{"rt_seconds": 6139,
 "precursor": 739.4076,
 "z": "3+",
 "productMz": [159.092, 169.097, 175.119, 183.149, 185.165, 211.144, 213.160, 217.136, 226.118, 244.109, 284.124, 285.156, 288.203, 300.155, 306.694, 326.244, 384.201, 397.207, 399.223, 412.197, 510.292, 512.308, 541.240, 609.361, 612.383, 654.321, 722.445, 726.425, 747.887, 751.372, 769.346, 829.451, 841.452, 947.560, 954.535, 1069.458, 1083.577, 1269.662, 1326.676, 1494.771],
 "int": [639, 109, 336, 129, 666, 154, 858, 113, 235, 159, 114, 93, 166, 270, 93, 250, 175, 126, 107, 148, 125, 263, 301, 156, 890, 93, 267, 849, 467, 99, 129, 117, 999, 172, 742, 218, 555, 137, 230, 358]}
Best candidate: LVIADPLPAGWEIDNPNLLR
Estimated probability: 99%
Also possible: nothing close
Elemental formula: C102H162N26O29 | Theoretical neutral mass: 2215.2001 Da | Mass error: +0.4 ppm | Cleavages seen: 14 of 19 | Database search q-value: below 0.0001 | From protein: Alpha-2-macroglobulin domain protein (Pden_2364, A1B4L0) | Location: 1734-1753 | Protein's organism: Paracoccus denitrificans
Labelled peaks: W immonium at 159.09, int(PA) at 169.10, y1 at 175.12, int(PL-CO) at 183.15, a2 at 185.17, int(PL) at 211.14, b2 at 213.16, int(PAG) at 226.12, int(GW) at 244.11, int(ADP) at 284.12, y2 at 288.20, int(IAD) at 300.16, y5^2+ at 306.69, b3 at 326.24, int(IADP) at 397.21, int(VIAD) at 399.22, int(PAGW) at 412.20, b5 at 512.31, int(PAGWE) at 541.24, b6 at 609.36, y5 at 612.38, int(PAGWEI) at 654.32, b7 at 722.45, y6 at 726.43, y13^2+ at 747.89, y7 at 841.45, b10 at 947.56, y8 at 954.54, y9 at 1083.58, y10 at 1269.66, y11 at 1326.68, y13 at 1494.77

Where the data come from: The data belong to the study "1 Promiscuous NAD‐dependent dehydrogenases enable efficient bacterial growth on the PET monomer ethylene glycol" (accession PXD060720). The origin of the sample is Paracoccus denitrificans SD1. Proteolytic enzyme: trypsin. Instrument: Orbitrap Exploris 480 (fragmentation by HCD).